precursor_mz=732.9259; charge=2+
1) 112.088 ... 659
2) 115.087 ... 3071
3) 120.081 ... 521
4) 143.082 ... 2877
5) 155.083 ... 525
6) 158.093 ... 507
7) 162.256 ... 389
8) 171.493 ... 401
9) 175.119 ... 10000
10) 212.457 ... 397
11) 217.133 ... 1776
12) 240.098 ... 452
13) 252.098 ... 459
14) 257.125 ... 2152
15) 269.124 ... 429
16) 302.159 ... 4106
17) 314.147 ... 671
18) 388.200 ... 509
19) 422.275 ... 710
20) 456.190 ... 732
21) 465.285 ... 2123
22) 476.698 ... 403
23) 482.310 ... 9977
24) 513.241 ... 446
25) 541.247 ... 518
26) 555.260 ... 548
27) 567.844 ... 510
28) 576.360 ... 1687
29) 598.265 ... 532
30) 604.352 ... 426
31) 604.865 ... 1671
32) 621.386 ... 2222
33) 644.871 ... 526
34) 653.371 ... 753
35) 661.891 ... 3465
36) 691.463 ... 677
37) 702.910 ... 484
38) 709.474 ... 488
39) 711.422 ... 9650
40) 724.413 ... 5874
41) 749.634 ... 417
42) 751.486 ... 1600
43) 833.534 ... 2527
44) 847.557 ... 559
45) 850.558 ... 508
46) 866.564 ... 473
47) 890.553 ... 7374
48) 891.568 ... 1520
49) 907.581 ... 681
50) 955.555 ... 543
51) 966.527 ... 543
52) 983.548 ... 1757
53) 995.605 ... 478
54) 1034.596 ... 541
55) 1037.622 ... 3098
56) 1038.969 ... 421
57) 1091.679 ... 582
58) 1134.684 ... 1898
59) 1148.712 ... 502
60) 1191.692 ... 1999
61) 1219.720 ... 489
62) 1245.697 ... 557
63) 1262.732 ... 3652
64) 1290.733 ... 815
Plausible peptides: {"(carb)-VNGPFGVIRPPLR": "likely, 75%", "something else": "unlikely, 25%"}
Interpreted peaks:
* 175.119 = y1
* 482.310 = y4
* 890.553 = y8-NH3
* 724.413 = p-NH3^2
* 1262.732 = a12
* 661.891 = y12^2
* 1037.622 = y9-NH3
* 115.087 = a1
* 143.082 = b1
* 833.534 = y7-NH3
* 621.386 = y5-NH3
* 257.125 = b2
* 465.285 = y4-NH3
* 1191.692 = y11-NH3
* 1134.684 = y10-NH3
* 983.548 = b9
* 576.360 = y10^2
* 604.865 = y11^2
* 1290.733 = b12
* 653.371 = y12-NH3^2
* 907.581 = y8
* 314.147 = b3
* 112.088 = immonium R-NH3
* 955.555 = a9
* 966.527 = b9-NH3
* 598.265 = b6-NH3
* 155.083 = GP internal
* 120.081 = immonium F
* 541.247 = b5-NH3
* 567.844 = y10-NH3^2
* 850.558 = y7
* 158.093 = y1-NH3
* 240.098 = b2-NH3
* 269.124 = NGP internal

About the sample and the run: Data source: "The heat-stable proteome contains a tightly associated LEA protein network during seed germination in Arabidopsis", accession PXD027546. Species sampled: Arabidopsis thaliana. Experimental condition: strain: Col-0; genotype: wild type; extract: heat-stable protein fraction. The digestion used trypsin. Note that the data were acquired on Q Exactive HF with HCD fragmentation.